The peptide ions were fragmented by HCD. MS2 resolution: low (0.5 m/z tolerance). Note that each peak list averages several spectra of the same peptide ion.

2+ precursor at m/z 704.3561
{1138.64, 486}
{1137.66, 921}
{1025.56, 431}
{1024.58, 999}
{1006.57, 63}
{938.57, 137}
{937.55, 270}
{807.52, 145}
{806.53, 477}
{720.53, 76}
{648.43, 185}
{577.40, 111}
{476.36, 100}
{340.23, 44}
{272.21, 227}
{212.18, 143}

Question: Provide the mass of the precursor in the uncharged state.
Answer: Result 1406.698 Da; calc: (m/z − 1.00728) × 2.

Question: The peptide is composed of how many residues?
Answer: It has 14 residues.

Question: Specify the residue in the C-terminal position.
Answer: Arginine, R.

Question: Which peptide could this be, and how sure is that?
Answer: NGVISMSAATGFPR
Conf.: 0.99

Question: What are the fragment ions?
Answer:
m/z 272.21: y2+
m/z 476.36: y4+
m/z 577.40: y5+
m/z 648.43: y6+
m/z 806.53: y8+
m/z 807.52: y8+ isotope
m/z 937.55: y9+
m/z 938.57: y9+ isotope
m/z 1006.57: y10-H2O+
m/z 1024.58: y10+
m/z 1025.56: y10+ isotope
m/z 1137.66: y11+
m/z 1138.64: y11+ isotope